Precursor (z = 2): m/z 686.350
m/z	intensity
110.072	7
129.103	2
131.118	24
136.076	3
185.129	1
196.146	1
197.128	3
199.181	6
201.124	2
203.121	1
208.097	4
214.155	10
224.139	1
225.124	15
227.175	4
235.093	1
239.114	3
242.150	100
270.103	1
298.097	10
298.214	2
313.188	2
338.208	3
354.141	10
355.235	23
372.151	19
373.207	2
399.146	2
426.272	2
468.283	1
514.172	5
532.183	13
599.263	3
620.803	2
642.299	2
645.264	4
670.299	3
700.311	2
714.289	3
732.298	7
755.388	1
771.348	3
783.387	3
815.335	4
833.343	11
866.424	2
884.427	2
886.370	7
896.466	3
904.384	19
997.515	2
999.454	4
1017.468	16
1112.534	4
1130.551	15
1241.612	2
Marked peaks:
mz,ion
235.093,y(2)
372.151,y(3)
532.183,y(4)
645.264,y(5)
732.298,y(6)
833.343,y(7)
904.384,y(8)
1017.468,y(9)
1130.551,y(10)
242.150,b(2)
355.235,b(3)
354.141,y(3)-H2O
514.172,y(4)-H2O
714.289,y(6)-H2O
815.335,y(7)-H2O
886.370,y(8)-H2O
999.454,y(9)-H2O
1112.534,y(10)-H2O
620.803,y(11)-H2O^2
224.139,b(2)-H2O
225.124,b(2)-NH3
338.208,b(3)-NH3
214.155,a(2)
185.129,internal IA
199.181,internal II-CO
201.124,internal SL
227.175,internal II
239.114,internal HT
270.103,internal C(cam)H-CO
298.097,internal C(cam)H
298.214,internal IIA
373.207,internal IATS
399.146,internal C(cam)HT
426.272,internal QIIA
110.072,imm H
Sequence: IQIIATSLC(cam)HTD
Confidence: near certain, 99%
PTMs: carbamidomethylation on C9; Elemental formula: C58H98N16O20S; Explained intensity: 83%; Cleavages seen: 9 of 11; From protein: All-trans-retinol dehydrogenase [NAD(+)] ADH4 (ADH4, P08319); Protein positions: 39-50; Order not shown by the fragments: I1-Q2, T11-D12

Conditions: The sample originates from Homo sapiens. Conditions of this sample: material: liver tissue; method: LC-MS/MS, Q Exactive HF. Fragmentation type: HCD.